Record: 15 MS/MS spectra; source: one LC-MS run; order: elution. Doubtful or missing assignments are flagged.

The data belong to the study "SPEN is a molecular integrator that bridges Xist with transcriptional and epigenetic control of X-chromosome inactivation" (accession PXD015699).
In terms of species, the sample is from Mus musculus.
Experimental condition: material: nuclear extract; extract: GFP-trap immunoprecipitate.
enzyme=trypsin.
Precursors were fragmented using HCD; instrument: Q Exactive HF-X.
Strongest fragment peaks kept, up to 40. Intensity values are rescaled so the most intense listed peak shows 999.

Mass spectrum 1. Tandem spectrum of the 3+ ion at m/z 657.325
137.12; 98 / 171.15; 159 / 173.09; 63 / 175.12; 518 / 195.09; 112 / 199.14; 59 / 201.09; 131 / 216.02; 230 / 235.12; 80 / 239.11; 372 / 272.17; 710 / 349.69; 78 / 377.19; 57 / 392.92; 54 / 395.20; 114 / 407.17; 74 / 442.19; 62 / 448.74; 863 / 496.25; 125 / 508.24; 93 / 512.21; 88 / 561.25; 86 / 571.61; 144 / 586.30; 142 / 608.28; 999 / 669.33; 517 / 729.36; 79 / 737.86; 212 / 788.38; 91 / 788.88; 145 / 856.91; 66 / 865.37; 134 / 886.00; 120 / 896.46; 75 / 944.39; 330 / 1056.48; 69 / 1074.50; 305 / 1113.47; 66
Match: KEHTHPSAADGPQAPRDR (confidence 90%)
Modified residues: none
Source protein: Protein Shroom3 (Shroom3, Q9QXN0)
Fragment annotation:
mz,ion
175.12,y1
235.12,internal-HP
239.11,internal-HT
377.19,b3-H2O
395.20,b3
442.19,internal-PSAAD
448.74,y8++
496.25,b4
571.61,y16+++
669.33,y13++
729.36,y14-NH3++
737.86,y14++
788.38,y15++
788.88,y15++ iso1
856.91,y16++
896.46,y8
1056.48,b10-H2O
1074.50,b10

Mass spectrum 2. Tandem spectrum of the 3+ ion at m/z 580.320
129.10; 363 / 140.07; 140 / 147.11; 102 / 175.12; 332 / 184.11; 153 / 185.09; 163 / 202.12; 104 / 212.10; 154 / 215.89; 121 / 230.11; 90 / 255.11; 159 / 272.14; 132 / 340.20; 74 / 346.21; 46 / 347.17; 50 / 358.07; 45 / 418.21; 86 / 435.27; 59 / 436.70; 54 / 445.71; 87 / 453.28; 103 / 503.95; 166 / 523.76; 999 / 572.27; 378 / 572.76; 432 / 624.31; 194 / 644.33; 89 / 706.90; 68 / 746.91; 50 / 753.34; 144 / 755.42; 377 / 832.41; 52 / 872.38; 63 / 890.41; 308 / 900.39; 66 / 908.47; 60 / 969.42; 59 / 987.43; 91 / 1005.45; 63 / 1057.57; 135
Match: QTPGGKLPKDDQKAQK (confidence 90%)
Modified residues: none
Source protein: Nucleolar protein 14 (Nop14, Q8R3N1)
Fragment annotation:
mz,ion
129.10,y1-H2O
147.11,y1
202.12,a2
212.10,b2-H2O
230.11,b2
340.20,internal-PGGK
346.21,y3
453.28,internal-PGGKL
503.95,y14+++
706.90,y13++
746.91,y14-NH3++
755.42,y14++
1057.57,y9
Probably co-isolated: DRHEASGFSR/2 at m/z 581.27, with y1 175.12, b2 272.14, y6 624.31, y8 890.41, b8 900.39, b9 987.43

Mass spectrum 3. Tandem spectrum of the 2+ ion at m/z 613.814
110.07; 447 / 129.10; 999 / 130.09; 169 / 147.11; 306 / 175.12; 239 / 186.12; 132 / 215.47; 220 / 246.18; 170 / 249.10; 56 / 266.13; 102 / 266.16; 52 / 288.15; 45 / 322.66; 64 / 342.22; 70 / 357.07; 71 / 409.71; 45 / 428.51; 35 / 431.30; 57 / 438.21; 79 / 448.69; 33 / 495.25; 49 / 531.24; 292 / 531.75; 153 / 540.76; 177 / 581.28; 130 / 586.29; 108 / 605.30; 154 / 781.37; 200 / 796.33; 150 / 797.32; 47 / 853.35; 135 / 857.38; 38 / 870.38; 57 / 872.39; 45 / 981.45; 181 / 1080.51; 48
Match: RMYESEGKVK (confidence 99%)
Modified residues: none
Source protein: Uveal autoantigen with coiled-coil domains and ankyrin repeats (Uaca, Q8CGB3)
Fragment annotation:
mz,ion
129.10,y1-H2O
130.09,y1-NH3
147.11,y1
246.18,y2
288.15,b2
431.30,y4
531.75,b9-H2O++
540.76,b9++
605.30,precursor-NH3++
796.33,b6
853.35,b7
981.45,b8
1080.51,b9

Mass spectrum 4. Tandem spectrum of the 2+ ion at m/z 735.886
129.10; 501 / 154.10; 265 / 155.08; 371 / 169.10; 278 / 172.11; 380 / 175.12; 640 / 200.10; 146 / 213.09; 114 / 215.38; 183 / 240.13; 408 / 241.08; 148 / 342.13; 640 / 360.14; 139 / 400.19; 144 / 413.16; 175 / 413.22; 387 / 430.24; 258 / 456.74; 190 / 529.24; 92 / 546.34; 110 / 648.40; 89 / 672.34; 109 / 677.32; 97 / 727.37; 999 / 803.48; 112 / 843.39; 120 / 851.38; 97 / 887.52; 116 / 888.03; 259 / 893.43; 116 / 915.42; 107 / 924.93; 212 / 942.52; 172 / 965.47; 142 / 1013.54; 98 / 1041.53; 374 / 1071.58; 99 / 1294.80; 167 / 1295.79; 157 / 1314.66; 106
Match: RNEESGAVVVPGTR (confidence 90%)
Modified residues: none
Source protein: Exonuclease 1 (Exo1, Q9QZ11)
Fragment annotation:
mz,ion
175.12,y1
400.19,b3
413.22,y4-NH3
430.24,y4
529.24,b4
727.37,precursor-NH3++
843.39,b8
942.52,y10
1013.54,a10
1041.53,b10
1071.58,y11
1314.66,y13

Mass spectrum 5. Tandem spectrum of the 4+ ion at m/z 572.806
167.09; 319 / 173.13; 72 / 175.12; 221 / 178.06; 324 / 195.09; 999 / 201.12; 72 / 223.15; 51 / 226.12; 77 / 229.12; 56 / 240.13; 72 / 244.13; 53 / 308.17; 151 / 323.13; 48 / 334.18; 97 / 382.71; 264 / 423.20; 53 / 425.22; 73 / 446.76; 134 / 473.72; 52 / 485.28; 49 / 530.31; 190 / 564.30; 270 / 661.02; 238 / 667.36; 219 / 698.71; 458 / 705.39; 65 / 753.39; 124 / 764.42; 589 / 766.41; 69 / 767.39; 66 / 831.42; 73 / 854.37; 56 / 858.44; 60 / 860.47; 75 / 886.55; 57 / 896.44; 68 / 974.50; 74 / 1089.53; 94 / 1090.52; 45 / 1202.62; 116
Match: GHIDALRYQINDKPHNQIR (confidence 90%)
Modified residues: none
Source protein: Large ribosomal subunit protein mL65 (Mrps30, Q9D0G0)
Fragment annotation:
mz,ion
167.09,a2
175.12,y1
195.09,b2
201.12,internal-ID-CO
229.12,internal-ID
244.13,internal-DK
308.17,b3
334.18,y5++
382.71,y6++
423.20,b4
446.76,y7++
530.31,y4
661.02,y16+++
667.36,y5
698.71,y17+++
764.42,y6

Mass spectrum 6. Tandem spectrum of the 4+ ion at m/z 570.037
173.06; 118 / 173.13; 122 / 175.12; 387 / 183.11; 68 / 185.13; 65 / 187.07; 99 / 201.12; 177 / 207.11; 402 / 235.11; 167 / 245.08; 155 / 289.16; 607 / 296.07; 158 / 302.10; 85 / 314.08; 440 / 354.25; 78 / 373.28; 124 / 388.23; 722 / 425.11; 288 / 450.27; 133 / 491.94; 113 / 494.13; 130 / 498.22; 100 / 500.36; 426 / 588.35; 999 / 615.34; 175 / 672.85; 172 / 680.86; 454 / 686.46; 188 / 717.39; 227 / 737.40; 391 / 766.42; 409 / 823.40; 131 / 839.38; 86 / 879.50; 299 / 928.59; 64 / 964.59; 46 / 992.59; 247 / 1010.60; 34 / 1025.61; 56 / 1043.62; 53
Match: VTFQGVGDEDGEDEISVPKKK (confidence 90%)
Modified residues: none
Source protein: CD2 antigen cytoplasmic tail-binding protein 2 (Cd2bp2, Q9CWK3)
Fragment annotation:
mz,ion
173.13,a2
183.11,b2-H2O
201.12,b2
500.36,y4
615.34,y11++
672.85,y12++
686.46,y6
823.40,y15++
928.59,y8
1025.61,y9-H2O
1043.62,y9

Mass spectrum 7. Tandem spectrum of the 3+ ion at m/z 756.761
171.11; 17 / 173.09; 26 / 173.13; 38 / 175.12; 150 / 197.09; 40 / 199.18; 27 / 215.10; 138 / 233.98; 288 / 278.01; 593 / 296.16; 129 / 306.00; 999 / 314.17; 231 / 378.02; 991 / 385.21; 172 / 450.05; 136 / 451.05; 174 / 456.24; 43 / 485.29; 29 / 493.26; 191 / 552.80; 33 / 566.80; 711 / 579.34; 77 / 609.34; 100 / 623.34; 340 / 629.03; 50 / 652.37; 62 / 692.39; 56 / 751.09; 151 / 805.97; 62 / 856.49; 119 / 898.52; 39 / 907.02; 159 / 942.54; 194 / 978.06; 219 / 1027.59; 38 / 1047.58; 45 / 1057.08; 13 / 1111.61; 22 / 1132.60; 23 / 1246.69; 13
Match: (+42.01)-ATVAATTKVPEIRDVTRIER (confidence 90%)
Modified residues: acetylation on the N-terminus
Source protein: RuvB-like 2 (Ruvbl2, Q9WTM5)
Fragment annotation:
mz,ion
175.12,y1
197.09,b2-H2O
215.10,b2
296.16,b3-H2O
314.17,b3
385.21,b4
456.24,b5
579.34,y9++
652.37,y17+++
692.39,y11++
751.09,precursor-NH3+++
805.97,y13++
856.49,y14++
907.02,y15++
942.54,y16++
978.06,y17++
1027.59,y18++
1047.58,b19++

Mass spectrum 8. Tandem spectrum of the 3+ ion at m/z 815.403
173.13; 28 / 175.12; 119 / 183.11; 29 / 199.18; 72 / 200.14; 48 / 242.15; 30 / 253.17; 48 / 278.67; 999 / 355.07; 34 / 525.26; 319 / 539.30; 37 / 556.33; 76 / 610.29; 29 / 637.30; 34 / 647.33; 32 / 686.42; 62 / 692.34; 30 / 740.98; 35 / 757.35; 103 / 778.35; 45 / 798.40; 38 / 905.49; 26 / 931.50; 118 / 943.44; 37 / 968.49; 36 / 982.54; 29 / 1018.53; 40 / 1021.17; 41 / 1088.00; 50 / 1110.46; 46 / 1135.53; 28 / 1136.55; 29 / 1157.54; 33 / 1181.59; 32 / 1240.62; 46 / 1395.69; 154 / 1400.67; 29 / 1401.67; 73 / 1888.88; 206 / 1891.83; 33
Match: LRAAFGISDSYVDGSSFDPQRR (confidence 90%)
Modified residues: none
Source protein: Serine/arginine repetitive matrix protein 2 (Srrm2, Q8BTI8)
Fragment annotation:
mz,ion
175.12,y1
253.17,b2-NH3
278.67,y4++
525.26,y9++
539.30,y4-NH3
556.33,y4
757.35,y13++
931.50,b9
943.44,y17++
1018.53,b10
1088.00,y20++
1157.54,y21-NH3++
1181.59,b11
1395.69,b13
1888.88,b18

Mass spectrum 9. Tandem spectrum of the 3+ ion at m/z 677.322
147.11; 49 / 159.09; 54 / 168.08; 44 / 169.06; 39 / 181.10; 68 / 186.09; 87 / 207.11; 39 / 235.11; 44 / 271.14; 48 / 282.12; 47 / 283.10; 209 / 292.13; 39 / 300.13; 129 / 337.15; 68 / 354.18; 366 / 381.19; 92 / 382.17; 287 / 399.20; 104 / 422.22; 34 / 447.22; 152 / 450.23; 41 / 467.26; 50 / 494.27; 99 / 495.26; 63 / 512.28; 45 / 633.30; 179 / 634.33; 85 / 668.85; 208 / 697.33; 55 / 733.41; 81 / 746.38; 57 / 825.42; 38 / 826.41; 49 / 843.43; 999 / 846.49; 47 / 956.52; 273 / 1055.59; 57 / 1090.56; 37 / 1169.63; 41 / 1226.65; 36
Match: YQETLKYQFDAFYGEK (confidence 60%); alternatively something unlisted (confidence 40%)
Fragment annotation:
mz,ion
147.11,y1
292.13,b2
697.33,y6-NH3
746.38,b6-NH3
Probably co-isolated: QGNVLPLWGNEK/2 at m/z 677.86, with b2 186.09, b3 300.13, b4 399.20, y4 447.22, b5 512.28, y5 633.30, y7 843.43, y8 956.52, y9 1055.59, y10 1169.63, y11 1226.65

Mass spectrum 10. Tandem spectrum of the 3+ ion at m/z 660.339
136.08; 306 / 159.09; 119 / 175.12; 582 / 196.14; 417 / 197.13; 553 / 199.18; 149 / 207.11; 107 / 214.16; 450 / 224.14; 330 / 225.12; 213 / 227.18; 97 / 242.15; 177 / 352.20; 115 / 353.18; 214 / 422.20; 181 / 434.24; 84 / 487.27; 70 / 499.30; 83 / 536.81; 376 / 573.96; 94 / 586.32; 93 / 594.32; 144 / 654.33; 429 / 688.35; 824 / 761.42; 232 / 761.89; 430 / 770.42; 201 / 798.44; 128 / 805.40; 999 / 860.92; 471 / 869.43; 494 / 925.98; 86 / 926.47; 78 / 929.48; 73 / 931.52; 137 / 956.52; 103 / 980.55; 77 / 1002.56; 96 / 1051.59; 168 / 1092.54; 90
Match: QLQSFGMDVTLLEARDR (confidence 99%)
Modified residues: none
Source protein: Lysine-specific histone demethylase 1A (Kdm1a, Q6ZQ88)
Fragment annotation:
mz,ion
175.12,y1
214.16,a2
224.14,b2-H2O
225.12,b2-NH3
242.15,b2
352.20,b3-H2O
353.18,b3-NH3
487.27,y8++
536.81,y9++
594.32,y10++
654.33,precursor-H2O+++
688.35,y12++
761.89,y13++
805.40,y14++
860.92,y15-NH3++
869.43,y15++
925.98,y16++
956.52,y8-NH3
Probably co-isolated: LLYMAIDGVAPR/2 at m/z 659.86, with b2 227.18, y5 499.30, y8 798.44, y9 929.48, y10 1092.54

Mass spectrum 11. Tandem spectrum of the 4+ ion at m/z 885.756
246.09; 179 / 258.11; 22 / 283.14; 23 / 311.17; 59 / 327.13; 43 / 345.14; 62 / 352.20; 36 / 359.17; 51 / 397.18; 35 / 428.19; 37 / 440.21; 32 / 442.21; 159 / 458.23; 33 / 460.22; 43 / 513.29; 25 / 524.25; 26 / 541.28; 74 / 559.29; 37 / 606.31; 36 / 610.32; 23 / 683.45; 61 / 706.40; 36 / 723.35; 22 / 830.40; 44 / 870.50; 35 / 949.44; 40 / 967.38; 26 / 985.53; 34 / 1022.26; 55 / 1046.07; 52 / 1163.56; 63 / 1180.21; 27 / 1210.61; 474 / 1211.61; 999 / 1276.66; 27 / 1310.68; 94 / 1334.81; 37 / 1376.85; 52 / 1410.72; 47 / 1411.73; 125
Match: TSSSIPANNPLVTQLLQGKDVPLEQILPKPLTK (confidence 60%); alternatively something unlisted (confidence 40%)
Fragment annotation:
mz,ion
258.11,b3-H2O
345.14,b4-H2O
683.45,y6
1022.26,y28+++
1180.21,y21++
1334.81,y24++
1376.85,y12
1410.72,b14

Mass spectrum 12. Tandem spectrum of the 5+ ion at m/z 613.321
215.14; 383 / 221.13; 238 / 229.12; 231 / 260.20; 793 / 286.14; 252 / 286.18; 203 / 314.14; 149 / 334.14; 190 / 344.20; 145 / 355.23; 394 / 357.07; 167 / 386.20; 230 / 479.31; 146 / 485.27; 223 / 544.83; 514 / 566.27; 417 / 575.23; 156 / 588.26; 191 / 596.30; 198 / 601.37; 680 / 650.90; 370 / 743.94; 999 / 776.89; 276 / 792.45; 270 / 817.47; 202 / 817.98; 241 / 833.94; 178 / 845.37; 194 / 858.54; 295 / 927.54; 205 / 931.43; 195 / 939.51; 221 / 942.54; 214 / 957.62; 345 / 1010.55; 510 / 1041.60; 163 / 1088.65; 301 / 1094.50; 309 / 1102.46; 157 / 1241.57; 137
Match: TTEQDLKDYFSTFGEVLMVQVKKDLK (confidence 90%)
Modified residues: none
Source protein: TAR DNA-binding protein 43 (Tardbp, Q921F2)
Fragment annotation:
mz,ion
229.12,internal-DL
260.20,y2
286.14,internal-GEV
314.14,b3-H2O
334.14,internal-FGE
344.20,internal-VLM
479.31,y8++
544.83,y9++
575.23,b5
601.37,y10++
650.90,y11++
743.94,y13++
817.47,y14++
817.98,y14++ iso1
858.54,y7
931.43,b8
957.62,y8
1088.65,y9
1094.50,b9
1241.57,b10

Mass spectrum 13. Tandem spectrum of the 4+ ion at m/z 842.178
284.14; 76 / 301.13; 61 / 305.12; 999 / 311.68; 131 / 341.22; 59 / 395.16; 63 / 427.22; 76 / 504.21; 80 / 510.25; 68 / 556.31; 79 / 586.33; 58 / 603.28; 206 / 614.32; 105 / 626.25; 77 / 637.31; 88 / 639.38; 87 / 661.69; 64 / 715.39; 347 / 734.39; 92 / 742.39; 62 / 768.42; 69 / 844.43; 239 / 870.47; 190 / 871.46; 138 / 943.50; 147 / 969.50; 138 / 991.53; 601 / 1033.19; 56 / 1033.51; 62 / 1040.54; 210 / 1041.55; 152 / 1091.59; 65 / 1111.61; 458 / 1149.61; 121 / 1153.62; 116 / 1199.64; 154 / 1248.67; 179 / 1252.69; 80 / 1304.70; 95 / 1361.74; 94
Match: EVDNWNPLTDTVPIHSWIHPWLPLMQAR (confidence 90%)
Modified residues: none
Source protein: Tuftelin-interacting protein 11 (Tfip11, Q9ERA6)
Fragment annotation:
mz,ion
556.31,y9++
626.25,b5-H2O
715.39,y6
734.39,internal-PIHSWI
991.53,y16++
1091.59,y18++
1111.61,y9
1199.64,y20++
1248.67,y10
1304.70,y22++

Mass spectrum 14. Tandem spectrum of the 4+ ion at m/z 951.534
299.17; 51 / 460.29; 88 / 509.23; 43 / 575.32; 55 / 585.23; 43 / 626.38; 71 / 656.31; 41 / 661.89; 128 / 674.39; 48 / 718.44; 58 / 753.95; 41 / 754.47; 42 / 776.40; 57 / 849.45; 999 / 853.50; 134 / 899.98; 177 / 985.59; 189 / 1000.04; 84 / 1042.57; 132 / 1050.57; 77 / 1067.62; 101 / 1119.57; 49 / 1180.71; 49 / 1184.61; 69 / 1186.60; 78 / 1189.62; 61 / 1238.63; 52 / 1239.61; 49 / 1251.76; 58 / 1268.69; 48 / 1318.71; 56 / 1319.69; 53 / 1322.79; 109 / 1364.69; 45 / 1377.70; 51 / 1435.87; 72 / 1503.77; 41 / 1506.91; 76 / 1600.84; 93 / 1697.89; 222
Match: LRLGLAEQSVLAALAQAVSLTPPGQEFPTAVVDAGKGK (confidence 90%)
Modified residues: none
Source protein: DNA ligase (Lig1, Q3U4X8)
Fragment annotation:
mz,ion
299.17,internal-QAV
460.29,y5
509.23,internal-PPGQE
575.32,y6
626.38,b12++
656.31,internal-PPGQEF
661.89,b13++
674.39,y7
718.44,b14++
753.95,b15++
849.45,y17++
853.50,b17++
899.98,y18++
1000.04,y20++
1042.57,y11
1067.62,b10
1180.71,b11
1184.61,y24++
1251.76,b12
1318.71,y13
1322.79,b13
1435.87,b14
1503.77,y15
1506.91,b15
1600.84,y16
1697.89,y17

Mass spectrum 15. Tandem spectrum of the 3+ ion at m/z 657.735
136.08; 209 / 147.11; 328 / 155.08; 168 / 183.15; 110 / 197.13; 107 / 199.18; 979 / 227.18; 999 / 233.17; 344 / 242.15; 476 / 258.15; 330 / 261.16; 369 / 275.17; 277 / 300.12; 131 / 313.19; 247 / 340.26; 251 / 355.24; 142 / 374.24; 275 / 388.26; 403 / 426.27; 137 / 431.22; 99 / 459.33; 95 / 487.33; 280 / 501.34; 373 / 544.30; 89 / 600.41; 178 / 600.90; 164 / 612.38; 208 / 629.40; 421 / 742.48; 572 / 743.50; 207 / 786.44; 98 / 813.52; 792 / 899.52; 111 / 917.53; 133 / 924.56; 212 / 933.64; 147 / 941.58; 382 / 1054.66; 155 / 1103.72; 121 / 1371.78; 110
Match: LLLFLSTELQALQILQK (confidence 99%)
Modified residues: none
Source protein: Protein FAM98B (Fam98b, Q80VD1)
Fragment annotation:
mz,ion
147.11,y1
199.18,a2
227.18,b2
233.17,internal-LF-CO
242.15,internal-LQ
258.15,y2-NH3
261.16,internal-LF
275.17,y2
313.19,internal-LQA
340.26,b3
355.24,internal-LQI
374.24,internal-LLF
388.26,y3
426.27,internal-LQAL
459.33,a4
487.33,b4
501.34,y4
600.41,b5
612.38,y5-NH3
629.40,y5
742.48,y6
813.52,y7
899.52,b8-H2O
917.53,b8
924.56,y8-NH3
941.58,y8
1054.66,y9
1371.78,y12